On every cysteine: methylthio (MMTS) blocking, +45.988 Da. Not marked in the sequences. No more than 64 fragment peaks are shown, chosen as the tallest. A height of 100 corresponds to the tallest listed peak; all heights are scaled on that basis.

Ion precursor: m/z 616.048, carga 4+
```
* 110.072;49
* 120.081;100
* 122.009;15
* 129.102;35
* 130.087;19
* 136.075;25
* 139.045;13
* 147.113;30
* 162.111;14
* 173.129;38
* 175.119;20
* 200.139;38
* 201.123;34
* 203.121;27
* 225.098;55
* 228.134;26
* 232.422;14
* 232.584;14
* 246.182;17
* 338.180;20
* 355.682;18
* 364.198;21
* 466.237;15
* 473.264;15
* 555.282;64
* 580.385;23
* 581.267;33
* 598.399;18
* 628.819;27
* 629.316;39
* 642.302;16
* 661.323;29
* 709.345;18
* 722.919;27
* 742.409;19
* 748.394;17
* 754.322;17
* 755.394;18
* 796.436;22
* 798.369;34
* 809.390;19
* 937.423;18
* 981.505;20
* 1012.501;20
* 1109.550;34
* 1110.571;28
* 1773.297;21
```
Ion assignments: y1 +K at 147.113 | y2 +V at 246.182 | y6 at 661.323 | y7 +H at 798.369 | y9 +TI at 1012.501 | y9(3+) at 338.180 | y10 +P at 1109.550 | y10(2+) at 555.282 | y11(2+) +F at 628.819 | b2 +NL at 228.134 | b5 +YHN at 642.302 | b6 +L at 755.394 | y1-H2O at 129.102 | y1-NH3 at 130.087 | a2 at 200.139 | SL-CO internal at 173.129 | SL internal at 201.123 | Imm-H at 110.072 | Imm-F at 120.081 | Imm-Y at 136.075 | y11(2+) iso1 at 629.316
Peptide: NLYHNLCTSLFPTIHGNDEVK (confidence 99%)
PTMs: only the fixed ones; Calculated mass: 2460.1566 Da; Backbone bonds with an ion: 10 of 20; Species: Homo sapiens

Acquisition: The material is from Homo sapiens. Sample details: strain: HEK293T; material: whole-cell lysate; extract: none (whole-cell digest); pool: Control-PEROXO and HA-PEROXO cells combined, high pH fractionated. Protein cleavage by trypsin. Instrument | Q Exactive HF-X.